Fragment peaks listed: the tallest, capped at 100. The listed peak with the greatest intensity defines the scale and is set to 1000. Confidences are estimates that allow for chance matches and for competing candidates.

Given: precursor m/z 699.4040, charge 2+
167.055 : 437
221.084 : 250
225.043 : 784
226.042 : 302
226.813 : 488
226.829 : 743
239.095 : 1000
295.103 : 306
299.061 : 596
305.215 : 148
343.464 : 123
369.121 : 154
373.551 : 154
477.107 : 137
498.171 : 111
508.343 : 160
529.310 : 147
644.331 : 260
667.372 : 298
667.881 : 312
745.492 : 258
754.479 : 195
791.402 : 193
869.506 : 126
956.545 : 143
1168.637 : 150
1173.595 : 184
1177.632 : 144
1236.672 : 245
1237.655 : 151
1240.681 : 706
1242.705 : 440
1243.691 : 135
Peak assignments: 508.343: y2, 754.479: y4, 869.506: y5, 956.545: y6, 529.310: b2, 644.331: b3, 791.402: b4, 305.215: intact tag
Possible sequences:
1. [+304.2071]-HSDFVGK[+304.2071], 90%
Modifications: a TMTpro tag on the N-terminus and a TMTpro tag on K7
Elemental formula: C51[13C]14H102N12[15N]4O17
Calculated monoisotopic mass: 1396.7960 Da
Precursor mass error: -1.8 ppm
Cleavages seen: 5 of 6
Protein's organism: Bdellovibrio bacteriovorus
Precursor neutral mass: 1396.793 Da
Stretches of unproven order: G6-K7

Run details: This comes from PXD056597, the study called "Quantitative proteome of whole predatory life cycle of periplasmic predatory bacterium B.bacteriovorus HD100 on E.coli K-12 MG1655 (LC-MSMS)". Species sampled: Bdellovibrio bacteriovorus HD100. Experimental condition: strain: HD100 and K-12 MG1655; material: cell pellet; genotype: wild type; medium: Ca/HEPES buffer. Protein cleavage by trypsin. Instrument: Orbitrap Fusion Lumos.